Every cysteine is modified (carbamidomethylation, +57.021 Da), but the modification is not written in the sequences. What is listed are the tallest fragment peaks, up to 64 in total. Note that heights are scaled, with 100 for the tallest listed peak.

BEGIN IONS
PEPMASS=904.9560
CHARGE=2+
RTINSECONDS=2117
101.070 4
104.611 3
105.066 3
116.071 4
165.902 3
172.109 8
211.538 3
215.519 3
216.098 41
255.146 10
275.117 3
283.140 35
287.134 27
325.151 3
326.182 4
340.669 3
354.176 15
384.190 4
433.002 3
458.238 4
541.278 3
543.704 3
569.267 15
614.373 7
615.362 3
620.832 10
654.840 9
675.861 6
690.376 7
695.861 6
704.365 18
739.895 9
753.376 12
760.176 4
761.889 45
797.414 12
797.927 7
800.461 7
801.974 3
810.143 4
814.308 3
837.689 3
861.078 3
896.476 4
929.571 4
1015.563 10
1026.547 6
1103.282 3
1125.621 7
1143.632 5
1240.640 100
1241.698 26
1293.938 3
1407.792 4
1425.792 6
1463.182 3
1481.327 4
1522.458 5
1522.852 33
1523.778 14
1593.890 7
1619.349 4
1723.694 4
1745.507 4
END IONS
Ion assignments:
- y1 +P, 116.07
- y6, 614.37
- y12, 1240.64
- y12++, 620.83
- y15++ +PGQ, 761.89
- y16++ +A, 797.41
- b2 +SQ, 216.10
- b3 +A, 287.13
- b4 +P, 384.19
- b6 +GQ, 569.27
- y13-H2O++, 675.86
- y14-H2O++, 704.37
- y15-NH3++, 753.38
- internal PGQ, 283.14
- internal QAPG, 354.18
- imm. Q, 101.07
Top hit: SQAPGQPGASQWGSRVVP (90%)
Calculated monoisotopic mass: 1807.8965 Da; Error: +0.5 ppm; Bond coverage: 6 of 17; Species: Homo sapiens; Residues whose order the peaks leave open: S1-Q2, G5-Q6, P7-W12, G13-V17

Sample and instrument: Sample organism: Homo sapiens. How were the ions fragmented? By HCD.